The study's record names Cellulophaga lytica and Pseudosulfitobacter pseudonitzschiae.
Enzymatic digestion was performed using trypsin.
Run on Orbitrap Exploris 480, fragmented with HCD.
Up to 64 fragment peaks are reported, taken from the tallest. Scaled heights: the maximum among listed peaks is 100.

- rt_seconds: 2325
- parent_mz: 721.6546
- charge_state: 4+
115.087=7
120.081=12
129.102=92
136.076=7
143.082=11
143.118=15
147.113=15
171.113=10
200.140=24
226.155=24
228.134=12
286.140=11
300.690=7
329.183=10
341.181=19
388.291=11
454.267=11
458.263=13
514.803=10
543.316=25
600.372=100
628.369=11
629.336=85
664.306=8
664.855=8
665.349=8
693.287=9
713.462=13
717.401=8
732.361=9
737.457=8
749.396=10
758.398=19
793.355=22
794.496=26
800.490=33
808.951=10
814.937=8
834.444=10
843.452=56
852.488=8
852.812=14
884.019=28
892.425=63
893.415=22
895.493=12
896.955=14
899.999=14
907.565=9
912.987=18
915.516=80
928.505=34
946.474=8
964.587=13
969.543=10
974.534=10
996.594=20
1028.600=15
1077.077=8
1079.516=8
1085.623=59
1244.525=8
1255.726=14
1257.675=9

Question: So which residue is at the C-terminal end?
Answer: Lysine, K.

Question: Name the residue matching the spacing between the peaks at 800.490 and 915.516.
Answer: Between the peaks lies a gap of 115.026, matching aspartate (D), for which the residue mass is 115.027.

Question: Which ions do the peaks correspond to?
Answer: y1 147.113, y3 388.291, y5 600.372, y5++ 300.690, y6 713.462, y7 800.490, y8 915.516, y8++ 458.263, y9 1028.600, y9++ 514.803, y10 1085.623, y10++ 543.316, y12 1255.726, y12++ 628.369, y17++ 884.019, y19++ 996.594, y25+++ 895.493, b2 200.140, b3 329.183, b7 793.355, b8 892.425, b14++ 758.398, b15++ 814.937, b16++ 843.452, b17++ 899.999, b18++ 928.505, y1-H2O 129.102, b14-H2O++ 749.396, b16-H2O++ 834.444, b21-H2O++ 1077.077, precursor-NH3++++ 717.401, internal LG-CO 143.118, internal LG 171.113, internal PK 226.155, internal GIG 228.134, internal GID 286.140, internal PDK 341.181, internal EVPK 454.267, immonium F 120.081

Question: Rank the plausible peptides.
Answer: AKEGMFEVPKPLSTLGIGIDSLPDKIK
Conf.: firm, 99%